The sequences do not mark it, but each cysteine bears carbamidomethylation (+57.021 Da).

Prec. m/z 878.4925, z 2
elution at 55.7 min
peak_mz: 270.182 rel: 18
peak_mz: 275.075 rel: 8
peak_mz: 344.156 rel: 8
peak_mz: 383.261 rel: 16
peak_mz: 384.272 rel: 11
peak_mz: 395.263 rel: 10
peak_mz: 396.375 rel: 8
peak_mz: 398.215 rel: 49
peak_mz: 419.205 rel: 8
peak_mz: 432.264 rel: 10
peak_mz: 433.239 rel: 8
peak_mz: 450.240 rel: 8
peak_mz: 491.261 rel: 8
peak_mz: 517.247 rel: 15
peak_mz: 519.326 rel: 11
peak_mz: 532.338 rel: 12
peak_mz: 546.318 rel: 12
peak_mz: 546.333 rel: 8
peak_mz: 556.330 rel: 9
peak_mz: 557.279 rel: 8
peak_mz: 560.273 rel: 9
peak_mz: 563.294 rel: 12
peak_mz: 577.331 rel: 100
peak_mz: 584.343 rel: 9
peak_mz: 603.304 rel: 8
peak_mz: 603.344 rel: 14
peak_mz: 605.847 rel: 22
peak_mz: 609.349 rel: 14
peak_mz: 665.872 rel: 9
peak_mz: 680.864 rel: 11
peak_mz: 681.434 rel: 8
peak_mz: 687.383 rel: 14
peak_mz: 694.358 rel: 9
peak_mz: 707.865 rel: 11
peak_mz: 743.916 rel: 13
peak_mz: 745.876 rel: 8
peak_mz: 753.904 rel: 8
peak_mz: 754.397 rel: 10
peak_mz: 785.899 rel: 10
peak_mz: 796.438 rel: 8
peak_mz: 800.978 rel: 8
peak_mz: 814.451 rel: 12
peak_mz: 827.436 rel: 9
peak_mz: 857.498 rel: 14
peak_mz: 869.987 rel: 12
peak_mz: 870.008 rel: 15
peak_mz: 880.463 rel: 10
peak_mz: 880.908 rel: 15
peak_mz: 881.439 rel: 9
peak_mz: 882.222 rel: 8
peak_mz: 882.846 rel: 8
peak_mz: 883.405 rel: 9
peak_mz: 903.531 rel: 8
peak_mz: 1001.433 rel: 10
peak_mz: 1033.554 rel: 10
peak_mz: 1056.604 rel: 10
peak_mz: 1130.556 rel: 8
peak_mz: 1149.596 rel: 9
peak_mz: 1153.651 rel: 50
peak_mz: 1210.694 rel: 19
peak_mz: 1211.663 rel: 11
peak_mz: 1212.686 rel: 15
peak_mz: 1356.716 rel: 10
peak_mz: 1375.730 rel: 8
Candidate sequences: no reliable match

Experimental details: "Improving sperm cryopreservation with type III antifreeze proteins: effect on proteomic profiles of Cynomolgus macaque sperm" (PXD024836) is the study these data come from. The sample: organism: Macaca fascicularis; material: sperm. The digest was prepared with trypsin. Spectrometer: timsTOF Pro.